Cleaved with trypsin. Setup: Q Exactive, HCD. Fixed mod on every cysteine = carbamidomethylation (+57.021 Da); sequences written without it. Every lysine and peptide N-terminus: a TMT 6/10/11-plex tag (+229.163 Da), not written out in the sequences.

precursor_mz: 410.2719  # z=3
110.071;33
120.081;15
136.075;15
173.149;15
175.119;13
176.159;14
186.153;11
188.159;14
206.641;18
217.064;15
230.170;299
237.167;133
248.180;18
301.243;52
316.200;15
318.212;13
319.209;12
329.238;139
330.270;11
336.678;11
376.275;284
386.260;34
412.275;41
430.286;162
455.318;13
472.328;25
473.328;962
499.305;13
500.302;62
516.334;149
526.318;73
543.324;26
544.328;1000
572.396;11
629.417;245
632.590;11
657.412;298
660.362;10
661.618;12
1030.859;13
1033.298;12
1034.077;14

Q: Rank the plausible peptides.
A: VTNIVPK
P(correct): 98%

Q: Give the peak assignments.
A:
y1	376.275
y2	473.328
y2²⁺	237.167
y3	572.396
b1	329.238
b2	430.286
b3	544.328
b4	657.412
y2-H2O	455.318
b2-H2O	412.275
b3-H2O	526.318
a1	301.243
a3	516.334
a4	629.417
cleaved tag	230.170

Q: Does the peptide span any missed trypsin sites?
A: No site was missed.

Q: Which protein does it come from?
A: Dolichyl-diphosphooligosaccharide--protein glycosyltransferase subunit STT3B (Stt3b, Q3TDQ1), residues 784 to 790.

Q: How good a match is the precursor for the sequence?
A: The theoretical m/z is 410.2725, which gives an error of -1.4 ppm.